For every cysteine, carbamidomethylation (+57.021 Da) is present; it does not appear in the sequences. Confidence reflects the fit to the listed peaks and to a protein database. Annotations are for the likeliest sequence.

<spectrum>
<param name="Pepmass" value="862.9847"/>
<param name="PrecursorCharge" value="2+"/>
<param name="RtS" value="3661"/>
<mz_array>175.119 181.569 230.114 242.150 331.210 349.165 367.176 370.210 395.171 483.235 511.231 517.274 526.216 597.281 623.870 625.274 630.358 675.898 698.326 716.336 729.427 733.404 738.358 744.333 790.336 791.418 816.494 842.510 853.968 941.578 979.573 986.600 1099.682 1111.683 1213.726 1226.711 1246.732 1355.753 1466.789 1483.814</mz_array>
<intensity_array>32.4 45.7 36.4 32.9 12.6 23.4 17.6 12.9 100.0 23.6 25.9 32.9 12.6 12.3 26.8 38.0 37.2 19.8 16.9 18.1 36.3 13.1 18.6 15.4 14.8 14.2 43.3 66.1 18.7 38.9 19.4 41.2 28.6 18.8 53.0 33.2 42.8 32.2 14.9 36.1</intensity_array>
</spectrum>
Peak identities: y1 = 175.119, b2 = 242.150, y3 = 331.210, b3 = 370.210, y5 = 517.274, y6 = 630.358, y7 = 729.427, y13-H2O^2 = 733.404, y8 = 842.510, y9 = 941.578, y10 = 1111.683, y11 = 1226.711, y12 = 1355.753, y13-NH3 = 1466.789, y13 = 1483.814
Assignment: LQQEDK[Acetyl]VIVLGEGVR
ID confidence: 99%
Modified residues: acetylation on K6; Elemental formula: C75H129N21O25; Mass error: +4.6 ppm; Share of listed intensity explained: 38%; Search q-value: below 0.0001; Organism: Saccharomyces cerevisiae; Precursor neutral mass: 1723.955 Da; Stretches of unproven order: L1-Q2, G11-E12, G13-V14

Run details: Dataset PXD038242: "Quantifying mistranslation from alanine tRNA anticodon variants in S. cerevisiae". Sample from Saccharomyces cerevisiae. Conditions of this sample: material: cells; medium: medium lacking leucine and uracil. Proteolysis was carried out with trypsin. MS/MS on Orbitrap Eclipse, fragmentation by HCD.